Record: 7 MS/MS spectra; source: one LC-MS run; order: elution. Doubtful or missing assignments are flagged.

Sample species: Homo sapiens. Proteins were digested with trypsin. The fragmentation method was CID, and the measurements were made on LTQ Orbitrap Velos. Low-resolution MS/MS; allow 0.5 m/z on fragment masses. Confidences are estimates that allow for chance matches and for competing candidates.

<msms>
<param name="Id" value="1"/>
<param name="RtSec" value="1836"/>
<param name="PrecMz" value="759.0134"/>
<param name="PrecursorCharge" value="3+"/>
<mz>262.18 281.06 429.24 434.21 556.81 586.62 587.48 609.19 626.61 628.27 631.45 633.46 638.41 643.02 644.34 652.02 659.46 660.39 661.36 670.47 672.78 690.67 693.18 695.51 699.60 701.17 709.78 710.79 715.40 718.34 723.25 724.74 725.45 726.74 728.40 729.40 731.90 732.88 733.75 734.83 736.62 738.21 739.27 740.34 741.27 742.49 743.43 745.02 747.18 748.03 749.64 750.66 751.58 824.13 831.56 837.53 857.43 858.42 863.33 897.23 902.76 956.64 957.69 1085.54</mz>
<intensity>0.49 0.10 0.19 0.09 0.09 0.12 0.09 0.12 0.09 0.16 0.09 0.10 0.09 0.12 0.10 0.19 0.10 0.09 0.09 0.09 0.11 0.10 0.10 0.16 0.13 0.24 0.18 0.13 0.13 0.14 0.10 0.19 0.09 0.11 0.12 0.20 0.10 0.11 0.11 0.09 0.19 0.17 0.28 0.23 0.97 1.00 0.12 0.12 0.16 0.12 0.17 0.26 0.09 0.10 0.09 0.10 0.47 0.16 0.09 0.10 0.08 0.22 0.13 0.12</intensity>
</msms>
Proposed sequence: EKQNESTNGN(deam)SEVTPNVNQGK
Confidence: very low, 35%
Close rivals: EKQNESTN(deam)GNSEVTPNVNQGK [very low, 30%]; EKQN(deam)ESTNGNSEVTPNVNQGK [very low, 10%]; EKQ(deam)NESTNGNSEVTPNVNQGK [very low, 5%]; other [very low, 20%]
Annotation, assuming the first:
mz,ion
857.43,y(8)
956.64,y(9)
429.24,y(4)-NH3 or y(8)(2+)
709.78,b(13)(2+)
858.42,y(8) isotope
957.69,y(9) isotope
1085.54,y(10)
672.78,y(13)(2+)
644.34,y(12)(2+)
659.46,y(6)
824.13,y(16)(2+)

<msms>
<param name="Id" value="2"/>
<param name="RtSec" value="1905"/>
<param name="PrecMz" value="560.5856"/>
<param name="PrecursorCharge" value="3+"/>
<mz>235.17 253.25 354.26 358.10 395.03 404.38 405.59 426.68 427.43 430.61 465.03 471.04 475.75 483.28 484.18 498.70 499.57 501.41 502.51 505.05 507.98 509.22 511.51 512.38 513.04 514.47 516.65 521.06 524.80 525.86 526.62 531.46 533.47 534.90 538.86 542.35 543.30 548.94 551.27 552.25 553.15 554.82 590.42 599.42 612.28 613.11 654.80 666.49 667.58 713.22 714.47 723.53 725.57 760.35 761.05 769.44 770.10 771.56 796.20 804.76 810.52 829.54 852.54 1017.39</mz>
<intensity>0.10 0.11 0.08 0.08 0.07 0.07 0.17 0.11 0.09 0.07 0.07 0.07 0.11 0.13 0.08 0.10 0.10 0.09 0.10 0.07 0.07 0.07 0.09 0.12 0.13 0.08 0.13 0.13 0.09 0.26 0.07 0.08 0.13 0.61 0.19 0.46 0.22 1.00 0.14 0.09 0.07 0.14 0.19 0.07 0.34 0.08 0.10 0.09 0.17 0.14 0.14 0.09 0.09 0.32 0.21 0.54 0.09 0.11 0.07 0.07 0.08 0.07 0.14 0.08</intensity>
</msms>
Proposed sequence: AASVHTVGEDTEETPH
Confidence: very high, 99%
Annotation:
mz,ion
534.90,b(11)(2+)
769.44,y(14)(2+)
612.28,y(5)
760.35,y(14)-H2O(2+)
525.86,b(11)-H2O(2+)
590.42,b(12)-H2O(2+)
713.22,y(6)
554.82,parent-H2O(3+)
852.54,b(9)
714.47,b(14)(2+)
483.28,y(4)
426.68,b(9)(2+)
253.25,y(2)
235.17,y(2)-H2O
666.49,b(7)
723.53,b(8)
613.11,y(5) isotope
354.26,y(3)
507.98,y(9)(2+)
804.76,y(15)(2+)
599.42,b(12)(2+)

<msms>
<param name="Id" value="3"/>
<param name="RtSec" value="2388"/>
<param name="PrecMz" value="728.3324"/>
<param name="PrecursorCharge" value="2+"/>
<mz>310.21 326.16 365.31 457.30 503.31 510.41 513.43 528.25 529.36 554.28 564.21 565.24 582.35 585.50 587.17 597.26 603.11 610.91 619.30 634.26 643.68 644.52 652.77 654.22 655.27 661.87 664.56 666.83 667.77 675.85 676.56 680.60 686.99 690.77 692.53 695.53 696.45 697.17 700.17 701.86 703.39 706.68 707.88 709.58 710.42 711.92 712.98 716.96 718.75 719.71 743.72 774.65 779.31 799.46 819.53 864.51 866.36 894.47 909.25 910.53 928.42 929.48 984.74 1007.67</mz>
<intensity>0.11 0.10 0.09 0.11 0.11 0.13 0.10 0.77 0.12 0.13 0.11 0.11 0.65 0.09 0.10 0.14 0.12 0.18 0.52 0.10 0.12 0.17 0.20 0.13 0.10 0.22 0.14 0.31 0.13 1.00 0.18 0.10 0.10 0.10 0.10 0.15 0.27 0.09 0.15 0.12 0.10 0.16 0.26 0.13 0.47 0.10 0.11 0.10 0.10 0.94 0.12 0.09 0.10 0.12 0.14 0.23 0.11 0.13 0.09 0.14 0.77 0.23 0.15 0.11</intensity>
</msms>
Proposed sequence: M(ox)PVKPDDEPPDLS
Confidence: high, 95%
Annotation:
mz,ion
675.85,b(12)(2+)
719.71,parent-H2O(2+)
928.42,b(8)
528.25,y(5)
619.30,b(11)(2+)
929.48,b(8) isotope
529.36,y(5) isotope
799.46,b(7)
326.16,b(3)-H2O

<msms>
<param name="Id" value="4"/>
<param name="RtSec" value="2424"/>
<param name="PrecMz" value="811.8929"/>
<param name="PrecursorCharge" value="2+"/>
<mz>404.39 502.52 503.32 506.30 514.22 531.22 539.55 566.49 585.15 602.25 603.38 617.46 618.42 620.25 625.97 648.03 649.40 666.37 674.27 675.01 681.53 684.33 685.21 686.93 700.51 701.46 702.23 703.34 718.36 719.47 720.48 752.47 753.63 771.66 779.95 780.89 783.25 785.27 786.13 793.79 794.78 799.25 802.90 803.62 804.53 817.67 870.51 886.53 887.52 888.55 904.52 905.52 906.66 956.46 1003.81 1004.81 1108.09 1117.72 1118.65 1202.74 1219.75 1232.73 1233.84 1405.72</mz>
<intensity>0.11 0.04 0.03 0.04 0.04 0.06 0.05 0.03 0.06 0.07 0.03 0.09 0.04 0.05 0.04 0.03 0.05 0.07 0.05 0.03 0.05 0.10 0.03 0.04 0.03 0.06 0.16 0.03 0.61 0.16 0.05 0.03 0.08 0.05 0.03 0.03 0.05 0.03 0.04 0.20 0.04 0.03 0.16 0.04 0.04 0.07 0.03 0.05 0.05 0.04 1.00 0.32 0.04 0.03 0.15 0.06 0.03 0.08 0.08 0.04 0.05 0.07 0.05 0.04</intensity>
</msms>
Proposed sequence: TSSDN(deam)NVSVTNVSVAK
Confidence: moderate, 70%
Close rivals: TSSDNN(deam)VSVTNVSVAK [very low, 25%]
Annotation, assuming the first:
mz,ion
904.52,y(9)
702.23,b(7)-NH3
802.90,parent-H2O(2+)
1003.81,y(10)
404.39,y(4)
617.46,y(6)
1117.72,y(11)
602.25,b(6)-H2O
817.67,y(8)
1232.73,y(12)
1004.81,y(10) isotope
1219.75,b(12)
620.25,b(6)
886.53,y(9)-H2O
1233.84,y(12) isotope
1405.72,b(14)
1202.74,b(12)-NH3
618.42,y(6) isotope
506.30,b(5)
703.34,b(7)-NH3 isotope
700.51,y(7)-H2O

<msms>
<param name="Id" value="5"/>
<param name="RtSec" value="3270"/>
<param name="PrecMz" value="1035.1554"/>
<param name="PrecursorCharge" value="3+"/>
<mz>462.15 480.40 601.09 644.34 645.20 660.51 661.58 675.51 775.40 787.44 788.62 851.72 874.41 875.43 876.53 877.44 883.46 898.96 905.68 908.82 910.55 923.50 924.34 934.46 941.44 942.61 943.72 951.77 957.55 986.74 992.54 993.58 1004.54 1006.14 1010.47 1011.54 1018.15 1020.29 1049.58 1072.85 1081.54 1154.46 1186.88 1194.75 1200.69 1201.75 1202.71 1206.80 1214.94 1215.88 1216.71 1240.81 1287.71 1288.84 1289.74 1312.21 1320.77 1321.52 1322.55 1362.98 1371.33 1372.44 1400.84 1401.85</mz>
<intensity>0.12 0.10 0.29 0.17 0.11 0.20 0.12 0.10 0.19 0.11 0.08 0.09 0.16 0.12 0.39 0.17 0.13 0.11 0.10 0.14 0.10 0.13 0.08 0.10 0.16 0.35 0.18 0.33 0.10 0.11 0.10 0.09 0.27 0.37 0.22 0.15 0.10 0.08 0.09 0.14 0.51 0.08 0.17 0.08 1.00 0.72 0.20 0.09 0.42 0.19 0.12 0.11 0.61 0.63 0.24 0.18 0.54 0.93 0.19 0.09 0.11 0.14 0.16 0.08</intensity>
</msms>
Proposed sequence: SGSETPDGPLSP(ox)GKMEDISPVQTDALDSVR at M+2
Confidence: low, 55%
Close rivals: SGSETPDGPLSPGKM(ox)EDISPVQTDALDSVR at M+2 [very low, 30%]
Annotation, assuming the first:
mz,ion
1200.69,y(11)
1201.75,y(11) isotope
1287.71,y(12)
1320.77,y(25)(2+)
1214.94,y(23)(2+)
876.53,y(8)
942.61,b(19)-H2O(2+)
951.77,b(19)(2+)
601.09,y(11)(2+)
1004.54,y(9)
1010.47,b(11)-H2O
660.51,y(6)
775.40,y(7)
877.44,y(8) isotope
644.34,y(12)(2+)
941.44,b(10)
1400.84,y(13)
1011.54,b(11)-H2O isotope
923.50,b(10)-H2O
462.15,b(5)
898.96,b(18)-H2O(2+)
1371.33,y(26)(2+) or b(27)(2+)
851.72,b(17)(2+)
1049.58,b(21)(2+)
924.34,b(10)-H2O isotope
1401.85,y(13) isotope

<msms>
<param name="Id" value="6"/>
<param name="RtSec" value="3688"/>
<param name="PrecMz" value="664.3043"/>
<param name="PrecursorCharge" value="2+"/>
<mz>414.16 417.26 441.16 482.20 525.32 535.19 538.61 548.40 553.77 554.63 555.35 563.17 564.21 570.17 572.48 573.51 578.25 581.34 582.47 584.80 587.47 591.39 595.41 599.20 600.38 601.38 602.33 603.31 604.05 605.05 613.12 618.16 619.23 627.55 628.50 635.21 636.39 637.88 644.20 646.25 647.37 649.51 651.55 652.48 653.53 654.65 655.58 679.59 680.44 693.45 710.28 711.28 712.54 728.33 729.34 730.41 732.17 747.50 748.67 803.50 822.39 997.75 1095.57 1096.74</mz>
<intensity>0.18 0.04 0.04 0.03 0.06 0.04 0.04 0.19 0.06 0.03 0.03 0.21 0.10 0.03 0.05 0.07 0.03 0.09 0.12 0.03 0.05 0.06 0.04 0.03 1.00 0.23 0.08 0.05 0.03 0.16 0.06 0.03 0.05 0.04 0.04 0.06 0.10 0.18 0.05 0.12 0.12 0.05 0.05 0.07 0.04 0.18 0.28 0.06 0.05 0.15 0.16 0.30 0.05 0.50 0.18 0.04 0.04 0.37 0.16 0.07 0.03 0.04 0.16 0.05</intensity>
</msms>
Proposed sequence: NESSYFPGNVLT
Confidence: moderate, 75%
Close rivals: other [very low, 25%]
Annotation:
mz,ion
600.38,y(6)
728.33,b(6)
747.50,y(7)
711.28,b(6)-NH3
655.58,parent-H2O(2+)
601.38,y(6) isotope
563.17,b(5)-H2O
729.34,b(6) isotope
748.67,y(7) isotope
1095.57,b(10)
710.28,b(6)-H2O
582.47,y(6)-H2O
581.34,b(5)
1096.74,b(10) isotope

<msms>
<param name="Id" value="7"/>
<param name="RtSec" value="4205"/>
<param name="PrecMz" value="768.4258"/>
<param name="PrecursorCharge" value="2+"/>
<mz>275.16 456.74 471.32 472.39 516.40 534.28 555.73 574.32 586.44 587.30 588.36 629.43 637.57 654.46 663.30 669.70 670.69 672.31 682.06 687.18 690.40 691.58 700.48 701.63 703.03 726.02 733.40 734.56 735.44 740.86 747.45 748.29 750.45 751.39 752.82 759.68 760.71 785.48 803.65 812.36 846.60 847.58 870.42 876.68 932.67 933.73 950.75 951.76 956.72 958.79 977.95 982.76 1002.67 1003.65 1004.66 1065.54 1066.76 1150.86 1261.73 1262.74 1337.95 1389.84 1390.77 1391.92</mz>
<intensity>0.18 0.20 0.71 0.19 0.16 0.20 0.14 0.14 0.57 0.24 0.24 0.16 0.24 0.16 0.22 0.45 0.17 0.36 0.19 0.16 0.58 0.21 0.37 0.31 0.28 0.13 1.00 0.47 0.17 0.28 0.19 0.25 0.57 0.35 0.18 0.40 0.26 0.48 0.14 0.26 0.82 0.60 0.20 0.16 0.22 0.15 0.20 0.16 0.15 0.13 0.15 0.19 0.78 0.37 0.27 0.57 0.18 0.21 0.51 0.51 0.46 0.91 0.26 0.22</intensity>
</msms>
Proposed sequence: VVSTFGVIFDPVKQ
Confidence: very high, 99%
Annotation:
mz,ion
733.40,y(6)
1389.84,b(13)
846.60,y(7)
1002.67,y(9)
471.32,y(4)
690.40,b(7)
586.44,y(5)
1065.54,b(10)
1261.73,b(12)
1262.74,b(12) isotope
785.48,b(8)-H2O
734.56,y(6) isotope
1337.95,y(12)
669.70,y(12)(2+)
759.68,parent-H2O(2+)
1003.65,y(9) isotope
1390.77,b(13) isotope
587.30,y(5) isotope
932.67,b(9)-H2O
691.58,b(7) isotope
534.28,b(5)
472.39,y(4) isotope
275.16,y(2)
516.40,b(5)-H2O
933.73,b(9)-H2O isotope
803.65,b(8)